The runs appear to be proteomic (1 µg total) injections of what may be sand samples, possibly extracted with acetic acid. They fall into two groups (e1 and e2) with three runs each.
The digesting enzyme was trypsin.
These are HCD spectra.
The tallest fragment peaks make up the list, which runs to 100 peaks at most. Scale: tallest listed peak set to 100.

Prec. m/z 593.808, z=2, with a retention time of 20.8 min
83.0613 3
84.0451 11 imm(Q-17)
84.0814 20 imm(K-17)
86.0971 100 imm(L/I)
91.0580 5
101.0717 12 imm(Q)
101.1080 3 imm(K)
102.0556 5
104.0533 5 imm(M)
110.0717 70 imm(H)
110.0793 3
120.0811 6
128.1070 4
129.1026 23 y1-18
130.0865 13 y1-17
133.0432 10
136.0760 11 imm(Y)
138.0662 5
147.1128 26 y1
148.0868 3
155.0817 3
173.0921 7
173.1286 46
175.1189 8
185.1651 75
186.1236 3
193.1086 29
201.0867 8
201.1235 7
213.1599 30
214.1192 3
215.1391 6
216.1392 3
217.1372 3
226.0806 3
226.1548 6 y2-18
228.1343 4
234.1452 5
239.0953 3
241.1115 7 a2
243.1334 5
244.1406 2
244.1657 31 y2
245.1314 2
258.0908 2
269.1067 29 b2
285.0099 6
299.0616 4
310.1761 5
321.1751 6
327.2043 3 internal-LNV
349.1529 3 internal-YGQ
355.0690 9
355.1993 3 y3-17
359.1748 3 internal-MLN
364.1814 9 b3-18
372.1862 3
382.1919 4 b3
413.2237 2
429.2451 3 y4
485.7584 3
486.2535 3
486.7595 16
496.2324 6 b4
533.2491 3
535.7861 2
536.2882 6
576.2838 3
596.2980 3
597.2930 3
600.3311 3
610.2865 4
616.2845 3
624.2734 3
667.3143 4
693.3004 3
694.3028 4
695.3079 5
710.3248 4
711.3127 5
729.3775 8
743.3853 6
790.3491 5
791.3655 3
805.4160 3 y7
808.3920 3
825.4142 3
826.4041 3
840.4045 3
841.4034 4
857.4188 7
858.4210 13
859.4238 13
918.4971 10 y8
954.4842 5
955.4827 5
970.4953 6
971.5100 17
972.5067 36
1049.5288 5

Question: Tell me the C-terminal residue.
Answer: That is lysine (K).

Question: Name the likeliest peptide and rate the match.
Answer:
* HMLNVYGQPK: 99%

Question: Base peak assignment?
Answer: The peak at m/z 86.0971 comes from imm(L/I), that is, the immonium ion of leucine or isoleucine.